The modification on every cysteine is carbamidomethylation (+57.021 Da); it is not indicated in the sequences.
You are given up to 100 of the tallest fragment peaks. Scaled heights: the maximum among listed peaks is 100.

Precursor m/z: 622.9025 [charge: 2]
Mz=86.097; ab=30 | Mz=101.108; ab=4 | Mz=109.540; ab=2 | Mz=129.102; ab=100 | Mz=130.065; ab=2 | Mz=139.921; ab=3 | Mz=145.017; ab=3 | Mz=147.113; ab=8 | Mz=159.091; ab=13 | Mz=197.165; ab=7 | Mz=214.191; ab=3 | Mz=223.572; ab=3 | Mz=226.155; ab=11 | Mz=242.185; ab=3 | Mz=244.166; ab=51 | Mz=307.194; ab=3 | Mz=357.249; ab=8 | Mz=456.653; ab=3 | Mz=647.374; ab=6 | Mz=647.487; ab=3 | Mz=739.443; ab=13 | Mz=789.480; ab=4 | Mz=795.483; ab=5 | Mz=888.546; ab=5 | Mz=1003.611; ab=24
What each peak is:
147.113  y1
244.166  y2
357.249  y3
1003.611  y9
242.185  b2
789.480  b7
888.546  b8
129.102  y1-H2O
226.155  y2-H2O
101.108  a1
214.191  a2
86.097  imm. L/I
Match: KISFSLIVLPK
Reliability: near certain
Mods: none; Monoisotopic mass: 1243.7904 Da; Precursor error: +0.0 ppm; Matched intensity: 79%; Cleavages seen: 5 of 10; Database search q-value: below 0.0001; Organism: Nitrososphaera viennensis; Residues the ladder does not order: K1-I2, S3-I7

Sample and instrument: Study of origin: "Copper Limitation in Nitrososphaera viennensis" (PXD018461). Sample from Nitrososphaera viennensis EN76. Sample conditions: strain: EN76; material: cells; treatment: copper limitation (TETA chelator); time: 13 days; extract: TRIzol protein extract. The protein sample was treated with trypsin for digestion. Run on Q Exactive Plus. Fragment peaks have been charge-reduced to 1+ wherever their charge could be determined.